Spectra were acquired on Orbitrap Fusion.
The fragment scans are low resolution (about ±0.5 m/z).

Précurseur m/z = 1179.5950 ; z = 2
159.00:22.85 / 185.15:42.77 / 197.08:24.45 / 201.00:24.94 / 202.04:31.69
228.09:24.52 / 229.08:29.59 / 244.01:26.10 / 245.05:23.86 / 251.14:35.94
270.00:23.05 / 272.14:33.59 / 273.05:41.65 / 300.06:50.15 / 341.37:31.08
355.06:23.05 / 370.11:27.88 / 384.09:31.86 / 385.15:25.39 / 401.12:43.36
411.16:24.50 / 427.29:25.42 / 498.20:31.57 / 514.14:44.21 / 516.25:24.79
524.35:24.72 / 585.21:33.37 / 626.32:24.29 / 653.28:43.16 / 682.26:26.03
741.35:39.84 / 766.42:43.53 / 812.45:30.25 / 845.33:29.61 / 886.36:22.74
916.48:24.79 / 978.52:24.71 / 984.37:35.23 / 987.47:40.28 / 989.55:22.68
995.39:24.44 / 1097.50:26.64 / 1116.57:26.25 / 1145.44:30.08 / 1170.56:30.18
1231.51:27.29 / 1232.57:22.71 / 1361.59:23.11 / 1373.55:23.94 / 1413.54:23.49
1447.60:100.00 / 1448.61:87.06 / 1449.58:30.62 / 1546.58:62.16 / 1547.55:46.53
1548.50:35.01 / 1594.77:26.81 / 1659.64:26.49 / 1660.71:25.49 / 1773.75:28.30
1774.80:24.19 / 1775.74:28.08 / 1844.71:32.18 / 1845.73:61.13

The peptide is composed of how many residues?
A total of 22 residues.

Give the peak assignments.
m/z 185.15: y1+
m/z 427.29: y3+
m/z 845.33: y7+
m/z 916.48: y8+
m/z 987.47: y9+
m/z 1116.57: y10+
m/z 1231.51: y11+
m/z 1447.60: y13+
m/z 1546.58: y14+
m/z 1659.64: y15+
m/z 1844.71: y17+
m/z 202.04: b2+
m/z 273.05: b3+
m/z 401.12: b4+
m/z 812.45: b8+
m/z 1660.71: b16+
m/z 384.09: b4-NH3+
m/z 682.26: b7-NH3+
m/z 514.14: b5+ or y4+
m/z 585.21: y5+ or b6+
m/z 1773.75: b17+ or y16+
m/z 1170.56: precursor-H2O++
m/z 1232.57: y11+ 13C
m/z 1448.61: y13+ 13C
m/z 1547.55: y14+ 13C

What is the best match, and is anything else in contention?
NSAQIANLVSEDEAAFLASLER[Label:13C(6)15N(4)] - 0.99

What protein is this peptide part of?
Alanine--tRNA ligase, mitochondrial (AARS2, Q5JTZ9), residues 393 to 414.

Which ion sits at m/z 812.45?
The peak at m/z 812.45 is assigned to b8+, which represents the first 8 residues (NSAQIANL), charge 1+.

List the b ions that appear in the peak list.
b2, b3, b4, b8 and b16.

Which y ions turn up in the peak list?
y1, y3, y7, y8, y9, y10, y11, y13, y14, y15 and y17.